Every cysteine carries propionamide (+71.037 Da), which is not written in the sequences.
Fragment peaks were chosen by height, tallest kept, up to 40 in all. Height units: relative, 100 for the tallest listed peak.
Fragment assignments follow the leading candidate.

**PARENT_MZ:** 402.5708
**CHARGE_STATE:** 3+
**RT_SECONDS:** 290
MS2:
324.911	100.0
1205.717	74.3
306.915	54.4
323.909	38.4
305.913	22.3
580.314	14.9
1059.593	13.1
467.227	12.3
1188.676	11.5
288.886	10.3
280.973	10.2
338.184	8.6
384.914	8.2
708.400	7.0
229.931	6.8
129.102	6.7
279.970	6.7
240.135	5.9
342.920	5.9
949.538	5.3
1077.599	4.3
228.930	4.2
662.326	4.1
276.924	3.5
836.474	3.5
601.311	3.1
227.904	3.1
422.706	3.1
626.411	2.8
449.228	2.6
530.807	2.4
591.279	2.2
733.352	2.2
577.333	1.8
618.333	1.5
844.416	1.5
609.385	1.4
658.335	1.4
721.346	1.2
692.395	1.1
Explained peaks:
y2: 338.184
y3: 467.227
y4: 580.314
y5: 708.400
y6: 836.474
y7: 949.538
y8: 1077.599
b5: 626.411
y8-H2O: 1059.593
b2-NH3: 240.135
ID: KQLQKLEYR, firm
Molecular formula: C54H92N16O15; Precursor mass error: -1.9 ppm; Intensity explained: 16%; Cleavages seen: 7 of 8; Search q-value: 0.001; Observed mass: 1204.691 Da; Residues the ladder does not order: Y8-R9

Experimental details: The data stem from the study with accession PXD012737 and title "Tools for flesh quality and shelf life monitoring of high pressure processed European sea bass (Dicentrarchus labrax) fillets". Sample from Dicentrarchus labrax. Sample conditions: run type: pooled QC. Peptides were produced with trypsin as the protease. Acquisition instrument: TripleTOF 5600.